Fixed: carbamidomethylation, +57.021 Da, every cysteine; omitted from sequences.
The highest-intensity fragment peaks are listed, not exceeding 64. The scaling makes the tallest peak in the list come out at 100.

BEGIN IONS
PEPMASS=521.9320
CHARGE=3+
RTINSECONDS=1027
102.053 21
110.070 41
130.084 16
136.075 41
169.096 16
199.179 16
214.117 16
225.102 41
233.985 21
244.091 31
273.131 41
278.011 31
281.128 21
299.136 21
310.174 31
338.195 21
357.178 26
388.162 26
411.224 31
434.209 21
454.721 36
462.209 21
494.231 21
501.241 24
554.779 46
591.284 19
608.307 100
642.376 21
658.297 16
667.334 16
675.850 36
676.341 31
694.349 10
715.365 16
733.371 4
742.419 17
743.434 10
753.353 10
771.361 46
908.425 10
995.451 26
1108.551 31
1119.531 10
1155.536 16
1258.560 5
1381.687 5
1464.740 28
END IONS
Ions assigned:
* 110.070 = imm(H)
* 130.084 = y1-NH3
* 136.075 = imm(Y)
* 214.117 = b2
* 281.128 = internal PSN-H2O
* 299.136 = internal PSN
* 310.174 = y2
* 357.178 = internal NEI
* 388.162 = internal SHY
* 454.721 = y7++
* 494.231 = y4-NH3
* 554.779 = y9++
* 591.284 = y5-NH3
* 608.307 = y5
* 667.334 = y11-NH3++
* 675.850 = y11++
* 753.353 = y6-H2O
* 771.361 = y6
* 908.425 = y7
* 995.451 = y8
* 1108.551 = y9
* 1464.740 = y12
Top hit: VNEILSHYPSNYK
Conf.: 0.99
Mods: none | Monoisotopic mass: 1562.7729 Da | Matched intensity: 57% | Bonds covered: 8 of 12 | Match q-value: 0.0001

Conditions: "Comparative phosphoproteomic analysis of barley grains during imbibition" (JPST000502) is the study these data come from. The sample: organism: Hordeum vulgare; strain: Golden Promise; material: embryo; extract: phosphopeptide enrichment (HAMMOC, titania). Enzyme: trypsin. The peptides were measured on TripleTOF 5600.